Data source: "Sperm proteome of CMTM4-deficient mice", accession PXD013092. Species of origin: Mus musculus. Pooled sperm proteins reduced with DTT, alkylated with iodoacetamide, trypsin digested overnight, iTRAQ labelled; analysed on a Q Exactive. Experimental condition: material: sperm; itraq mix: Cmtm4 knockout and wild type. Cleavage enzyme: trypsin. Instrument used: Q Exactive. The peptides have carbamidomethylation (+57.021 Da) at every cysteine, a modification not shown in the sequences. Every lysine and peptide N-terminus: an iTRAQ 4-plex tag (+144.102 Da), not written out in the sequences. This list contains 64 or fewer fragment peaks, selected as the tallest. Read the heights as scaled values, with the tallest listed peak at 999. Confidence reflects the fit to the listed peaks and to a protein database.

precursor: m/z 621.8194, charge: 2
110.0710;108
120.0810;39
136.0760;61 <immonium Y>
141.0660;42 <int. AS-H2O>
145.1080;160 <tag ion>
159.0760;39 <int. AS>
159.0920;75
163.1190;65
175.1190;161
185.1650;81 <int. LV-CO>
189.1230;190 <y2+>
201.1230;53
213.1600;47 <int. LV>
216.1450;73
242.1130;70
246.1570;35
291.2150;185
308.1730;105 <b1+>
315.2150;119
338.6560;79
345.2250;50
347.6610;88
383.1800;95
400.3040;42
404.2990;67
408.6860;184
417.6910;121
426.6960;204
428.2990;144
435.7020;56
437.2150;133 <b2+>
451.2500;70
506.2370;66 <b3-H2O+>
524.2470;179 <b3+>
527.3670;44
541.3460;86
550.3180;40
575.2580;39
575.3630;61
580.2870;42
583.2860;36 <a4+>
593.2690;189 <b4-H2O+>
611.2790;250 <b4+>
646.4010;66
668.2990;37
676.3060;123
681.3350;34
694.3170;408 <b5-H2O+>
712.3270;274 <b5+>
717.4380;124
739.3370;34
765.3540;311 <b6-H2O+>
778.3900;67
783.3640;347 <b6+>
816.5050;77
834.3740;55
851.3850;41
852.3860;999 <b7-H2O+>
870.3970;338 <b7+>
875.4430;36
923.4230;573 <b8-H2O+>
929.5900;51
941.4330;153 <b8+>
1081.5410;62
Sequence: YESSTASALVA
Reliability: 0.99
Molecular formula: C51[13C]3H87N12[15N]O20
Theoretical neutral mass: 1241.6261 Da
Bond coverage: 9 of 10